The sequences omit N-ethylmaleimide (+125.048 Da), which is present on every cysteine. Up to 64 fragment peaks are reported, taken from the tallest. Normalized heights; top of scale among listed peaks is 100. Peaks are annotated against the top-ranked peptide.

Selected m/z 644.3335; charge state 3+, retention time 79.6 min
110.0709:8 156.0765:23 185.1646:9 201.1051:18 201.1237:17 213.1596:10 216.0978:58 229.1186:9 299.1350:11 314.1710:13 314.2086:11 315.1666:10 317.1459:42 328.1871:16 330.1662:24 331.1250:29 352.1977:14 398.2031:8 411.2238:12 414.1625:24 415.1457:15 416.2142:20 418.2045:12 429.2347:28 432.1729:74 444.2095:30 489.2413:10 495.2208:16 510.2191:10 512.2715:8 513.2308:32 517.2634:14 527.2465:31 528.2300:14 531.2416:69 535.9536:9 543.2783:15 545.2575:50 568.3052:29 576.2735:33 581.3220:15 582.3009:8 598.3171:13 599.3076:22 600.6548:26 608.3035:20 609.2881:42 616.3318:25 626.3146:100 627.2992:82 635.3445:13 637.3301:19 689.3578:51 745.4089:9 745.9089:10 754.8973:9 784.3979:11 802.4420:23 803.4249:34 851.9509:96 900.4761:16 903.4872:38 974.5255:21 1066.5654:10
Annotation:
156.08  y1 +H
352.20  y3 +PV
637.33  y6 +PST
784.40  y7 +F
754.90  y13^2
803.42  y14^2 +P
535.95  y14^3
851.95  y15^2 +P
568.31  y15^3
900.48  y16^2 +P
600.65  y16^3
201.11  a2
110.07  Imm-H
Possible identities:
#1 MPPPPYLTHLFPSTPVH (confidence 99%)
Mass error: -1.3 ppm
Matched intensity: 19%
Cleavages seen: 8 of 16

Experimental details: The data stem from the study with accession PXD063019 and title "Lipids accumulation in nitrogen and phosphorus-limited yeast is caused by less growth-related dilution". The study's record names Yarrowia lipolytica and Rhodotorula toruloides. Conditions of this sample: strain: IFO0880; material: cells; method: label-free data-dependent acquisition, Orbitrap Fusion Lumos. Proteins were proteolysed with trypsin. MS2 fragmentation method: HCD.